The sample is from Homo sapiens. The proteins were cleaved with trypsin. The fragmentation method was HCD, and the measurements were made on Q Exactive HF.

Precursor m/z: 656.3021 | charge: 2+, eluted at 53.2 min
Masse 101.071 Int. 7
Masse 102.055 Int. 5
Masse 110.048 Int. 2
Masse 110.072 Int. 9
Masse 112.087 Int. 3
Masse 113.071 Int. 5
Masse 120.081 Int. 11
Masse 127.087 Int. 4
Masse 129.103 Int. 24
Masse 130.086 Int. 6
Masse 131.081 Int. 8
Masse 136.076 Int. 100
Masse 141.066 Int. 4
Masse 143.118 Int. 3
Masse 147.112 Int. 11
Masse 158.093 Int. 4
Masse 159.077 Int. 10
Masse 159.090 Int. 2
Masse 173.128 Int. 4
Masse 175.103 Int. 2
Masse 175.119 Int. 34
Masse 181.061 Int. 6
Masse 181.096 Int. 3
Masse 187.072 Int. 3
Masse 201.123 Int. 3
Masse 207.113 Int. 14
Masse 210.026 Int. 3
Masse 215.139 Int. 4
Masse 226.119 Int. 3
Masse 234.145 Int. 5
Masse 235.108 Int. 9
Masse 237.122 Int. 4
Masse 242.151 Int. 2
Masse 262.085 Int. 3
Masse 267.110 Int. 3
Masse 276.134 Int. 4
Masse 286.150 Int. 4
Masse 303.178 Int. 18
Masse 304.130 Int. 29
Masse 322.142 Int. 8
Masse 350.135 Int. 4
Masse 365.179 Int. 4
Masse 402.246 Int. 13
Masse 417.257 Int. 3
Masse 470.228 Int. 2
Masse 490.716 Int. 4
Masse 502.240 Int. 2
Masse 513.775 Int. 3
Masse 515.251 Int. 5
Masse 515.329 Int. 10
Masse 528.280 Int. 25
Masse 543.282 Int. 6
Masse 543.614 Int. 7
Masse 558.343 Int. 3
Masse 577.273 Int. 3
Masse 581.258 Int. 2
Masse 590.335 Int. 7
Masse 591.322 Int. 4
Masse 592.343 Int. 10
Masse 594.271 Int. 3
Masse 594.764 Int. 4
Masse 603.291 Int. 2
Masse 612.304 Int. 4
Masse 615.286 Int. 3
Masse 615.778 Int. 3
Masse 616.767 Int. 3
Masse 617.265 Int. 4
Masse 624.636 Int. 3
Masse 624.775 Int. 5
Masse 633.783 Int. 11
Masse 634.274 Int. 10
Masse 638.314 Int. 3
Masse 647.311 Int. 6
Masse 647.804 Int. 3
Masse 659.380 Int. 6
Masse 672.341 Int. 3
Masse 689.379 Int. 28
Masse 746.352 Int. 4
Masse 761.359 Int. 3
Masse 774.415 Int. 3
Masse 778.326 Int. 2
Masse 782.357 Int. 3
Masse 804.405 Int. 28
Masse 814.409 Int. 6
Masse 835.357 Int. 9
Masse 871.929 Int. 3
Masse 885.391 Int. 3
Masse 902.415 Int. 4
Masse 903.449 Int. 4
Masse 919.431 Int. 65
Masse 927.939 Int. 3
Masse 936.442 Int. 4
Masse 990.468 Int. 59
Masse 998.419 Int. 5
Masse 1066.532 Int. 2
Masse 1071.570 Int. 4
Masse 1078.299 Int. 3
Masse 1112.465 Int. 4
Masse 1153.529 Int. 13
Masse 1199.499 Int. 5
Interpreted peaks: 175.12 y1 +R | 303.18 y2 +Q | 402.25 y3 +V | 515.33 y4 +L | 689.38 y5 +C[+71.0371] | 804.41 y6 +D | 919.43 y7 +D | 990.47 y8 +A | 1153.53 y9 +Y | 577.27 y9^2 | 159.08 b2 +GT | 322.14 b3 +Y | 158.09 y1-NH3 | 286.15 y2-NH3 | 902.42 y7-NH3 | 141.07 b2-H2O | 304.13 b3-H2O | 131.08 a2 | 187.07 int(AD) | 207.11 int(YA-CO) | 235.11 int(YA) | 350.14 int(YAD) | 101.07 imm Q | 112.09 imm R-NH3 | 136.08 imm Y
Hits: {"GTYADDC[+71.0371]LVQR": "90%"}
Chemical formula: C54H86N16O20S; Theoretical neutral mass: 1310.5925 Da; Precursor error: -2.2 ppm; Source protein: rRNA-processing protein FCF1 homolog (FCF1, Q9Y324); Observed mass: 1310.590 Da